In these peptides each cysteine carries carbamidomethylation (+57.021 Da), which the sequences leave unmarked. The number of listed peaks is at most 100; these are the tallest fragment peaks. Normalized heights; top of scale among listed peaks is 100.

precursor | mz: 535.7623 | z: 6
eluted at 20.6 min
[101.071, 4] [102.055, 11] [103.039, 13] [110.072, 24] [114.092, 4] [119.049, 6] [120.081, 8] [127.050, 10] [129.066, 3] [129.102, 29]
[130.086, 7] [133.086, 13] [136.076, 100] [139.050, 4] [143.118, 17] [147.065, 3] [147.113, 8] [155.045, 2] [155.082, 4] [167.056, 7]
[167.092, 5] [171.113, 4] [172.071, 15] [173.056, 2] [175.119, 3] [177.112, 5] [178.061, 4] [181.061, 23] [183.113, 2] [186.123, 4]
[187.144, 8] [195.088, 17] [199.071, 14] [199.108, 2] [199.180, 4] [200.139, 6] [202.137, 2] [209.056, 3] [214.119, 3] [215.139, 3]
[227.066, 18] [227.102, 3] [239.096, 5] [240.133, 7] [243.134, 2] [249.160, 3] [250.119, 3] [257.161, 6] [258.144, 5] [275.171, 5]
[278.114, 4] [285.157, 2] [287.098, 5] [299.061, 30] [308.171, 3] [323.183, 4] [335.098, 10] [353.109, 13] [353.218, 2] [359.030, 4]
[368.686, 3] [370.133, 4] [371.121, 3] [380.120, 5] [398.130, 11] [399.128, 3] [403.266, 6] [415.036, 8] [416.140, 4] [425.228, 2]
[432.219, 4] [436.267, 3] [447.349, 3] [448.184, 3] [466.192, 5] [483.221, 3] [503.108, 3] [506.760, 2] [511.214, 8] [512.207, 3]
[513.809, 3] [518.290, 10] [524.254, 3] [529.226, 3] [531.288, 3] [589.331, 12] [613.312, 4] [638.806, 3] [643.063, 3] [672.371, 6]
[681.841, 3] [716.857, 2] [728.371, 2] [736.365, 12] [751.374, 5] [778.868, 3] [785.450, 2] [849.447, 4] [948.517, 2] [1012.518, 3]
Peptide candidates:
#1 EDGNILGHKLEYNYNSHNVYIM(+15.99)ADKQK	fairly confident, 90%
PTMs: oxidation on M22
Precursor error: +1.7 ppm
Intensity explained: 46%
Bonds covered: 12 of 26
Protein: Green fluorescent protein (GFP, P42212)
Location: 132-158
Taxon: Aequorea victoria
Neutral mass: 3208.530 Da
Residues the ladder does not order: E1-N4, L6-S16, N18-V19
Peaks accounted for:
* 136.076 = immonium Y
* 129.102 = y1-H2O
* 110.072 = immonium H
* 227.066 = b2-H2O
* 589.331 = y5
* 736.365 = y6
* 398.130 = b4-H2O
* 102.055 = a1
* 518.290 = y4
* 147.113 = y1
* 511.214 = b5-H2O
* 130.086 = y1-NH3
* 672.371 = y6-CH4SO
* 403.266 = y3
* 257.161 = y2-H2O
* 258.144 = y2-NH3
* 275.171 = y2
* 287.098 = internal-DGN
* 416.140 = b4
* 101.071 = immonium Q
* 849.447 = y7
* 323.183 = internal-GHK
* 613.312 = y10²⁺
* 1012.518 = y8
* 529.226 = b5
* 368.686 = y6²⁺
* 436.267 = internal-LGHK
* 681.841 = y11²⁺
* 308.171 = internal-LGH
* 785.450 = y7-CH4SO
* 506.760 = y8²⁺
* 425.228 = y7²⁺
* 285.157 = internal-GNI
* 202.137 = y3²⁺
* 948.517 = y8-CH4SO

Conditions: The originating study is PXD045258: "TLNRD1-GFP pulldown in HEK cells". The sample comes from Homo sapiens. Sample conditions: strain: HEK293T; material: cell lysate; genotype: transient expression of GFP; treatment: GFP bait (control); medium: DMEM with 10% fetal bovine serum; extract: GFP-Trap pulldown. Proteins were proteolysed with trypsin. Mass spectrometer: Orbitrap Fusion Lumos. Fragmentation method: HCD.